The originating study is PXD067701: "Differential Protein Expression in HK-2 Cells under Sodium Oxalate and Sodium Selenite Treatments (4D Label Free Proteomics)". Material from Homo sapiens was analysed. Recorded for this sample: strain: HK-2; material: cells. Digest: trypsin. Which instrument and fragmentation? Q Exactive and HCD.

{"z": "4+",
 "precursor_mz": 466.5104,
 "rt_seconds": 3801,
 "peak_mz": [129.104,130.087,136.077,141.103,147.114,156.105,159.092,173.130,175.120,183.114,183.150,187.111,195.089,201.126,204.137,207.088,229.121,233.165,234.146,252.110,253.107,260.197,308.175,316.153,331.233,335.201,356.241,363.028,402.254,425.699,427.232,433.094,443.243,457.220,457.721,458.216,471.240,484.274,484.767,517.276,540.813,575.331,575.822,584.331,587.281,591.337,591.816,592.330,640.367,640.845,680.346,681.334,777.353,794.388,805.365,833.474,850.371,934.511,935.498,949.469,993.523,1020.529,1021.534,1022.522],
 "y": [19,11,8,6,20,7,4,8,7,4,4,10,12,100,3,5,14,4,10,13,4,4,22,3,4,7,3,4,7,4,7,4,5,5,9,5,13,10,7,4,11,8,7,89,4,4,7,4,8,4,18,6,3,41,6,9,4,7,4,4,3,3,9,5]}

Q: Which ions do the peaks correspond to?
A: y1 (147.114); y2 (260.197); y3 (331.233); y11(2+) (591.816); y12(3+) (427.232); b2 (195.089); b3 (308.175); b4 (471.240); y1-H2O (129.104); y1-NH3 (130.087); a4 (443.243); Y immonium (136.077)

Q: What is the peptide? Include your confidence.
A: {"GHLYLPGMDHAQLVAIK": "99%"}

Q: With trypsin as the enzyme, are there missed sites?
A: It has none.